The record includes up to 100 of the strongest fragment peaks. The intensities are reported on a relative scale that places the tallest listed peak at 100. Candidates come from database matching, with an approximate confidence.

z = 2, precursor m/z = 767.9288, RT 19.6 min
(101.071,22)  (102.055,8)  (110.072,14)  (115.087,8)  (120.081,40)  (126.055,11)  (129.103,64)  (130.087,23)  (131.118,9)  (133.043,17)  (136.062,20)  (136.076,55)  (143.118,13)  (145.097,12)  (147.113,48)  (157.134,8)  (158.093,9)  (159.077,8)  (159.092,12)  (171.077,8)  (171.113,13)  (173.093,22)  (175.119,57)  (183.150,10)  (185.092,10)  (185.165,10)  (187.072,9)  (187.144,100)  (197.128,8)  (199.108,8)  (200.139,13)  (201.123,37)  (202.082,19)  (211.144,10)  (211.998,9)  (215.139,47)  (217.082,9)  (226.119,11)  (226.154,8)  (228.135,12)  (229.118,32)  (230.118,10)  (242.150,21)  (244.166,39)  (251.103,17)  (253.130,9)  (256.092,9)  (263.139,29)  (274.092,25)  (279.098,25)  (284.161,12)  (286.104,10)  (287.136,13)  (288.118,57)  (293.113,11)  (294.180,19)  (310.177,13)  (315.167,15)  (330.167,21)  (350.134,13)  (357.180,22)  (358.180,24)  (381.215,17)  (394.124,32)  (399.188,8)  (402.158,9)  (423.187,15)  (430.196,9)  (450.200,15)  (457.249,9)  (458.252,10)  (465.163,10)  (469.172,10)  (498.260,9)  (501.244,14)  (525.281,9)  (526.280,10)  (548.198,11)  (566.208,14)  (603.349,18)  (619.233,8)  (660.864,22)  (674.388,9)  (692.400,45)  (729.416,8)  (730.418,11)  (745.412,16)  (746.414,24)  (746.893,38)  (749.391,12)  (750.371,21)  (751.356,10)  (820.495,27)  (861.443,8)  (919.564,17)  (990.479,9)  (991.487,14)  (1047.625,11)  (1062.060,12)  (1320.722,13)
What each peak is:
147.113: y1
294.180: y2
381.215: y3
692.400: y6
820.495: y7
919.564: y8
1047.625: y9
603.349: y11^2
1320.722: y12
660.864: y12^2
215.139: b2
330.167: b3
129.103: y1-H2O
130.087: y1-NH3
674.388: y6-H2O
197.128: b2-H2O
399.188: b4-H2O
187.144: a2
287.136: SAQ internal
101.071: Q immonium
120.081: F immonium
Proposed peptides:
#1 TLDSAQVKPTLSFK (confident)
Chemical formula: C69H115N17O22
Bond coverage: 9 of 13
Organism: Saccharomyces cerevisiae
Neutral mass: 1533.843 Da
Specificity: one end was not made by the enzyme
Residues the ladder does not order: T1-L2, S4-A5, P9-L11

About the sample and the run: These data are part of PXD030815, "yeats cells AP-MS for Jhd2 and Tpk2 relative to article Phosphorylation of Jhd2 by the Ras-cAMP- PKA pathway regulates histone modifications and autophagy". This sample is of Saccharomyces cerevisiae origin. The sample: material: affinity-purified protein complexes from cell lysate; medium: YPD rich medium; time: grown to OD600 1.0; extract: anti-FLAG or IgG bead affinity purification, on-bead trypsin digest. Digestion protease: trypsin. Spectra from Q Exactive HF, fragmentation method HCD.